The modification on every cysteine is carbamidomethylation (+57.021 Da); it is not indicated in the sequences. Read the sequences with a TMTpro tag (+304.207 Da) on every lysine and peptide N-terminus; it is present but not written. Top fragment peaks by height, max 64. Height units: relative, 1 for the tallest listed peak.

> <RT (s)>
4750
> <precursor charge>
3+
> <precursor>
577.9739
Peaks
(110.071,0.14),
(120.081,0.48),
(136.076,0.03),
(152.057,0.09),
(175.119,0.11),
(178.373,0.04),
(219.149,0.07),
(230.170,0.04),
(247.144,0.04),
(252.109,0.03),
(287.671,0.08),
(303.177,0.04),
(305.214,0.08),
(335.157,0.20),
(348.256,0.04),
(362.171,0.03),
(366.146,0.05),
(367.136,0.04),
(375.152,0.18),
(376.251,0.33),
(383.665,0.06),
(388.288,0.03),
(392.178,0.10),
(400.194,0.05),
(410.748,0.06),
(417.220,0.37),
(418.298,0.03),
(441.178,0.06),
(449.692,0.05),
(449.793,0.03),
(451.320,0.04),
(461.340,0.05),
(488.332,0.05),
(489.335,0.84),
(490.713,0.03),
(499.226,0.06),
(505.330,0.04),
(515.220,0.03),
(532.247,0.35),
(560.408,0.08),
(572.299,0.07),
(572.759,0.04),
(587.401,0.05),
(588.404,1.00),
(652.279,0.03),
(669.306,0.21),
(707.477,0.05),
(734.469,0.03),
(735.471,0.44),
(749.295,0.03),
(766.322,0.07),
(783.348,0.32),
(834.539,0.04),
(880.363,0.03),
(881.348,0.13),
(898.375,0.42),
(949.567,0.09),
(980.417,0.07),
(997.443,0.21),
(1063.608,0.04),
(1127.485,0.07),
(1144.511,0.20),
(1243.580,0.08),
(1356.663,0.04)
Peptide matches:
1) ALVFVDNHDNQR: 99%
Modified residues: only the fixed ones
Elemental formula: C69[13C]7H119N21[15N]2O23
Theoretical neutral mass: 1730.9025 Da
Measured neutral mass: 1730.900 Da
Explained peaks: 110.071 Imm-H, 120.081 Imm-F, 175.119 y1, 219.149 internal-VF-CO, 247.144 internal-VF, 252.109 internal-NH, 303.177 y2, 305.214 cleaved tag, 335.157 y5²⁺, 348.256 a1, 362.171 internal-FVD, 367.136 internal-DNH, 376.251 b1, 383.665 y6-NH3²⁺, 392.178 y6²⁺, 400.194 y3-NH3, 417.220 y3, 441.178 y7-NH3²⁺, 449.692 y7²⁺, 461.340 a2, 489.335 b2, 490.713 y8-NH3²⁺, 499.226 y8²⁺, 515.220 y4-NH3, 532.247 y4, 560.408 a3, 572.299 precursor-NH3³⁺, 572.759 y9²⁺, 588.404 b3, 652.279 y5-NH3, 669.306 y5, 707.477 a4, 735.471 b4, 766.322 y6-NH3, 783.348 y6, 834.539 b5, 880.363 y7-H2O, 881.348 y7-NH3, 898.375 y7, 949.567 b6, 980.417 y8-NH3, 997.443 y8, 1063.608 b7, 1127.485 y9-NH3, 1144.511 y9, 1243.580 y10, 1356.663 y11

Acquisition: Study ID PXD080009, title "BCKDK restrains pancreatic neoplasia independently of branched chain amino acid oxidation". The sample was taken from Mus musculus. Conditions of this sample: material: pancreas tissue; extract: phosphopeptide enrichment (Fe-NTA). The protease used was trypsin. Mass spectrometer Orbitrap Fusion Lumos, fragmentation HCD.